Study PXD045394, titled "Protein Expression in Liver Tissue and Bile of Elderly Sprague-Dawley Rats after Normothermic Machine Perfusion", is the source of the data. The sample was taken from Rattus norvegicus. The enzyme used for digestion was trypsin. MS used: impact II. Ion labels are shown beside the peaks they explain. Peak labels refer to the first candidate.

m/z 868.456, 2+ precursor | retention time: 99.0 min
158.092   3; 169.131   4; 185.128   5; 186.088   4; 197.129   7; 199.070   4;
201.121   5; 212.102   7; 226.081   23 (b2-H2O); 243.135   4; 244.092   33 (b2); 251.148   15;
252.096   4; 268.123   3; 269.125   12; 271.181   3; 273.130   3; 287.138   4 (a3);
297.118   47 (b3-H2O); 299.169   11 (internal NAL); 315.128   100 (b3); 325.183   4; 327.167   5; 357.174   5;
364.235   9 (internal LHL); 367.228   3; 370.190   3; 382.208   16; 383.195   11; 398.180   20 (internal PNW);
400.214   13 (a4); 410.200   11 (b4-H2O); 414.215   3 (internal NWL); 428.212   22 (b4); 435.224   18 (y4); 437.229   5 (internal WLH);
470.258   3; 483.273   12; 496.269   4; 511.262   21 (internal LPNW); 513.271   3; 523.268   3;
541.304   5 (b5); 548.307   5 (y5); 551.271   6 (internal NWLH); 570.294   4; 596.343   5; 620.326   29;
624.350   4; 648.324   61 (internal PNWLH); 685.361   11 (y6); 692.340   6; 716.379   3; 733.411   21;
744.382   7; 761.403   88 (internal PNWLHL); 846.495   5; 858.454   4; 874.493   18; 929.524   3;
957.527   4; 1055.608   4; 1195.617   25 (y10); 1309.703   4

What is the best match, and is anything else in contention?
ENALLPNWLHLPVGY
Est. probability: 0.99